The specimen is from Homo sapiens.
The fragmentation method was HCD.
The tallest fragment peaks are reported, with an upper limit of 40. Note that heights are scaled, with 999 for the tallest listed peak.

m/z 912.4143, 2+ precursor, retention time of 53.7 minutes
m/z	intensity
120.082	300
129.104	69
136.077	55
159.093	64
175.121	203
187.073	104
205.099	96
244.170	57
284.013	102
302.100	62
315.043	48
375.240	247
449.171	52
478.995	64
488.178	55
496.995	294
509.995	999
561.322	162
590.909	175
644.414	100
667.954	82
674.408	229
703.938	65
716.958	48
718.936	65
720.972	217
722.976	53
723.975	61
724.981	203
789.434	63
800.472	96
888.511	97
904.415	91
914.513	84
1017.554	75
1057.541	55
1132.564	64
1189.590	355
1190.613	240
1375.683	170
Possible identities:
#1 FGEDGEGDDLDLWTVR - 99%
Elemental formula: C79H114N20O30 | Mass error: +7.2 ppm | Explained intensity: 38% | Cleavages seen: 10 of 15 | Species: Homo sapiens | Order not fixed by the main ion series: F1-G2, E3-D4, G5-E6, D9-L10, T14-V15
Assigned peaks:
  1189.590 y10
  120.082 immonium F
  375.240 y3
  674.408 y5
  175.121 y1
  1375.683 y12
  561.322 y4
  205.099 b2
  1017.554 y8
  1132.564 y9
  159.093 immonium W
  789.434 y6
  302.100 int GED
  488.178 b5-H2O
  449.171 b4